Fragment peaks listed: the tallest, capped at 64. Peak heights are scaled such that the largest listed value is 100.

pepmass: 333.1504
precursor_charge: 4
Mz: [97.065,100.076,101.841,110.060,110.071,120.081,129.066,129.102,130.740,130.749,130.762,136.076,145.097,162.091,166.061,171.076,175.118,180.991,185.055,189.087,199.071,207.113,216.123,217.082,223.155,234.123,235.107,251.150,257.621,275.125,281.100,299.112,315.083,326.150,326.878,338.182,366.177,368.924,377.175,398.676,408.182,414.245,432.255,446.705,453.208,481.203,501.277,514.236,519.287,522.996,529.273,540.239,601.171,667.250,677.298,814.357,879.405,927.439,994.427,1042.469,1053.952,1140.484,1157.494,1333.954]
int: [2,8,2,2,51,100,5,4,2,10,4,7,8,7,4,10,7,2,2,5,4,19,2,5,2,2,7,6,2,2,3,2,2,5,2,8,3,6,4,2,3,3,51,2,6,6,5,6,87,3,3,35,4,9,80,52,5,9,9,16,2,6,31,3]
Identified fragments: 338.182 [y2 +RY], 453.208 [y3 +D], 540.239 [y4 +S], 677.298 [y5 +H], 814.357 [y6 +H], 927.439 [y7 +L], 1042.469 [y8 +D], 1157.494 [y9 +D], 398.676 [y6-H2O++], 145.097 [a2], 189.087 [TD-CO internal], 199.071 [TD-H2O internal], 217.082 [TD internal], 223.155 [LH-CO internal], 251.150 [LH internal], 275.125 [HH internal], 366.177 [DLH internal], 481.203 [DDLH internal], 110.071 [immonium H], 136.076 [immonium Y]
Proposed sequence: ATDDLHHSDRY (near certain)
Modifications: none; Elemental formula: C55H80N18O21; Theoretical neutral mass: 1328.5745 Da; Matched intensity: 44%; Backbone bonds with an ion: 8 of 10; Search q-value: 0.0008; Protein: E3 ubiquitin-protein ligase RNF220 (RNF220, Q5VTB9); Protein positions: 291-301; Residues whose order the peaks leave open: A1-T2, R10-Y11

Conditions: The origin of the sample is Homo sapiens. Sample details: material: leukemic blasts; clinical group: acute myeloid leukemia; extract: MHC class I peptides. No protease step here; the peptides were measured undigested. MS used: Q Exactive HF.